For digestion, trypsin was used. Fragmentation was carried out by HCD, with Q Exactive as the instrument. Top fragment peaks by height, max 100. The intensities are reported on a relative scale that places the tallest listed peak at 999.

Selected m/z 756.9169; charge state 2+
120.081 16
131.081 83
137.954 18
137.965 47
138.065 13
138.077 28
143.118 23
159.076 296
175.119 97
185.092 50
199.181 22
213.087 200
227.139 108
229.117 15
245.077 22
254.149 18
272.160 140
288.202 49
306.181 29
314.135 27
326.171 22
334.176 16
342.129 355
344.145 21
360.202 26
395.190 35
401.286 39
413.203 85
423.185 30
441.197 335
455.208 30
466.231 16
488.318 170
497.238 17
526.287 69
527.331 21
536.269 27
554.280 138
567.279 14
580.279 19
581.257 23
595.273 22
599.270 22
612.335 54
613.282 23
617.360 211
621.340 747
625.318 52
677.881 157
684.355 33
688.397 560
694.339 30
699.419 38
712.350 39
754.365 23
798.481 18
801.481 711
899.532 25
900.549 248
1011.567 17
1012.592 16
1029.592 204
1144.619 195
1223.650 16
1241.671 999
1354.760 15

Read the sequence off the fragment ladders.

At charge 2+, a precursor m/z of 756.9169 gives a neutral mass of 1511.819 Da.

y series read C-terminus first; origin at water plus a proton (19.018):
y1 175.119: +156.101 = R
y2 288.202: +113.083 = L/I
y3 401.286: +113.084 = L/I
y4 488.318: +87.032 = S
y5 617.360: +129.042 = E
y6 688.397: +71.037 = A
y7 801.481: +113.084 = L/I
y8 900.549: +99.068 = V
y9 1029.592: +129.043 = E
y10 1144.619: +115.027 = D
y11 1241.671: +97.052 = P
y12 1354.760: +113.089 = L/I
From the last y ion to the intact peptide (MH+): 158.07 = a gap consistent with A + S, or G + T

The b series goes from the N-terminus, and its starting value is a proton (1.007):
b2 159.076: +158.069 = a gap consistent with A + S, or G + T
b3 272.160: +113.084 = L/I
b? 613.282: +341.122 = a gap, not read here
b? 712.350: +99.068 = V

What the steps support is {158.069}LPDEVLAESLLR; they leave the rest open. Read L as L or I.

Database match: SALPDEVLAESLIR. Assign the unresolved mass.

Gap 158.069 -> SA (158.069)
Calculated mass 1511.820 Da; observed 1511.819 Da.

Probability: 99%
Peak annotations:
175.119: y1
288.202: y2
401.286: y3
488.318: y4
617.360: y5
688.397: y6
801.481: y7
900.549: y8
1029.592: y9
1144.619: y10
1241.671: y11
621.340: y11^2
1354.760: y12
677.881: y12^2
159.076: b2
272.160: b3
613.282: b6
712.350: b7
1223.650: y11-18
612.335: y11-18^2
254.149: b3-18
466.231: b5-18
595.273: b6-18
694.339: b7-18
131.081: a2
684.355: a7
185.092: int(PD-28)
213.087: int(PD)
229.117: int(EV)
245.077: int(DE)
326.171: int(LPD)
342.129: int(PDE)
344.145: int(DEV)
441.197: int(PDEV)
554.280: int(PDEVL)
625.318: int(PDEVLA)